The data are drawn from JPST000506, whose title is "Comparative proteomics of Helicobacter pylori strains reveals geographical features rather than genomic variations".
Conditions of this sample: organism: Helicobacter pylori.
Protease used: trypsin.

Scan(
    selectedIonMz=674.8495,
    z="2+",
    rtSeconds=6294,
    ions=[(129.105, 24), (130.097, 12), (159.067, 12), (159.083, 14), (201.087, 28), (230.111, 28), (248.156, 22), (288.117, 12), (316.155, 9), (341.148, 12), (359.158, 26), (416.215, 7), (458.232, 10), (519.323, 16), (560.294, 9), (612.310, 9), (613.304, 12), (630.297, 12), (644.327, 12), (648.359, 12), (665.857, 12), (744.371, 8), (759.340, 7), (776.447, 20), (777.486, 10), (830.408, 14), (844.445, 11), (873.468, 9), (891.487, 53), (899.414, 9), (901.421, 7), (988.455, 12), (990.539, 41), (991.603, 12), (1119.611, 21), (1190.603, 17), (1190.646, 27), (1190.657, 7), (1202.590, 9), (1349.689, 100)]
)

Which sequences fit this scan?
SAAEVDKESALTK (very strong)

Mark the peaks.
| m/z | ion |
|---|---|
| 201.087 | AE internal |
| 230.111 | b3 |
| 248.156 | y2 |
| 288.117 | ESA internal |
| 341.148 | b4-H2O |
| 359.158 | b4 |
| 416.215 | KESA internal |
| 458.232 | b5 |
| 519.323 | y5 |
| 560.294 | y10++ |
| 648.359 | y6 |
| 665.857 | prec-H2O++ |
| 776.447 | y7 |
| 873.468 | y8-H2O |
| 891.487 | y8 |
| 899.414 | b9-H2O |
| 988.455 | b10 |
| 990.539 | y9 |
| 1119.611 | y10 |
| 1190.646 | y11 |
| 1202.590 | b12 |

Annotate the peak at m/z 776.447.
Ion: y7. m/z: 776.447. Corresponds to the last 7 residues (KESALTK), charge 1+.